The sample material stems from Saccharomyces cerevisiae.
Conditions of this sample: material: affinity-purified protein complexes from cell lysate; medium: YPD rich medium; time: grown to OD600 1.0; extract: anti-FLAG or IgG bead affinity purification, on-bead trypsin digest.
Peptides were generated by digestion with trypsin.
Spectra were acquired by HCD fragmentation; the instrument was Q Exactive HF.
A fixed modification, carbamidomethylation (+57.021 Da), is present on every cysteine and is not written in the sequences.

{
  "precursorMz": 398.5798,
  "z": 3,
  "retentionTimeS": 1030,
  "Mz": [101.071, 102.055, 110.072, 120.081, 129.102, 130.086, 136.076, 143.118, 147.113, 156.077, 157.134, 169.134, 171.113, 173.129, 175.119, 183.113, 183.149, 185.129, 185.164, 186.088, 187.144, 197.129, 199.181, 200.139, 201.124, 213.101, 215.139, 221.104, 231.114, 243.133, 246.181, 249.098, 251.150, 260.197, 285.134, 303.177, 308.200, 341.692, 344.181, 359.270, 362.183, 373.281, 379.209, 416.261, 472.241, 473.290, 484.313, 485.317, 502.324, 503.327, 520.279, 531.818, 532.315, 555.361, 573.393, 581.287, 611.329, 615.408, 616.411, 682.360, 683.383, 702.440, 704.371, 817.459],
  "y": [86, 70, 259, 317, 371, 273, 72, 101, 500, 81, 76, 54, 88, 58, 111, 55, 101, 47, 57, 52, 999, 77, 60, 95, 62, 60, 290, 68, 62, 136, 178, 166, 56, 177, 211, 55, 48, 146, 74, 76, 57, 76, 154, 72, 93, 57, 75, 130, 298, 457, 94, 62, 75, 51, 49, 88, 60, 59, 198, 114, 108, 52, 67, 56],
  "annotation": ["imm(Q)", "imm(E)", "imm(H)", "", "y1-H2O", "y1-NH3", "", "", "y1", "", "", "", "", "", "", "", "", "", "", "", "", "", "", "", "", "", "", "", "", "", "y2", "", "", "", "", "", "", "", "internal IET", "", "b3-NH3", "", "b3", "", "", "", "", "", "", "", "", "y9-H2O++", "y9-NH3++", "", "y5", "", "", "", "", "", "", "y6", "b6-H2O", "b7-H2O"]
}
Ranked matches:
* LQHIETLIVK | 99%
Molecular formula: C55H96N14O15
Backbone bonds with an ion: 5 of 9
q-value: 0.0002
Taxon: Saccharomyces cerevisiae
Peptide ends: one end was not made by the enzyme